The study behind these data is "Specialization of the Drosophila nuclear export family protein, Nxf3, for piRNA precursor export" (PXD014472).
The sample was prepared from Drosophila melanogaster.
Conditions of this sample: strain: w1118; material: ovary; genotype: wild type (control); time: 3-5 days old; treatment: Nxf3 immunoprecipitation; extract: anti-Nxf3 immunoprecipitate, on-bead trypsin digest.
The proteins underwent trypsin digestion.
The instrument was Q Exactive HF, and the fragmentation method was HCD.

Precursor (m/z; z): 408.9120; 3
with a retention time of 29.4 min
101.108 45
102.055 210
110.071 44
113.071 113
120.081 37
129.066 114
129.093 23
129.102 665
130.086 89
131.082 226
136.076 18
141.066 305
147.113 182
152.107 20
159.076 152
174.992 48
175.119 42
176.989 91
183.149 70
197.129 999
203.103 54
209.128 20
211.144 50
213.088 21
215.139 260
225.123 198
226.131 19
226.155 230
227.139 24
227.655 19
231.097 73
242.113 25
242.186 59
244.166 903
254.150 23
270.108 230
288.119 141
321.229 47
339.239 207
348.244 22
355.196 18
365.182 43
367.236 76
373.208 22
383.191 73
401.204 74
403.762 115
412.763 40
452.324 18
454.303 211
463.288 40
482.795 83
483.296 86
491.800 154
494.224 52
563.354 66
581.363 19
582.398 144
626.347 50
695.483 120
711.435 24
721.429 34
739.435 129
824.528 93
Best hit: ELGTEIKPIPK
Estimated confidence: very high
Mods: none
Formula: C56H97N13O17
Share of listed intensity explained: 59%
Bond coverage: 8 of 10
Source protein: ATP-dependent RNA helicase me31b (me31B, P23128)
Order not fixed by the main ion series: E1-L2, P8-I9
Peak annotations: y2 = 244.166; y1-H2O = 129.102; a2 = 215.139; y2-H2O = 226.155; internal GTE-H2O = 270.108; y4 = 454.303; a1 = 102.055; y3-H2O = 339.239; b2-H2O = 225.123; y1 = 147.113; y9++ = 491.800; y5 = 582.398; internal GTE = 288.119; y6 = 695.483; y7-H2O++ = 403.762; y7 = 824.528; y1-NH3 = 130.086; y9-H2O++ 13C = 483.296; y9-H2O++ = 482.795; b4 = 401.204; b4-H2O = 383.191; immonium K = 101.108; y7++ = 412.763; y8++ = 463.288; y2-NH3 = 227.139; a4 = 373.208; y6++ = 348.244; y4++ = 227.655; internal IKPI = 452.324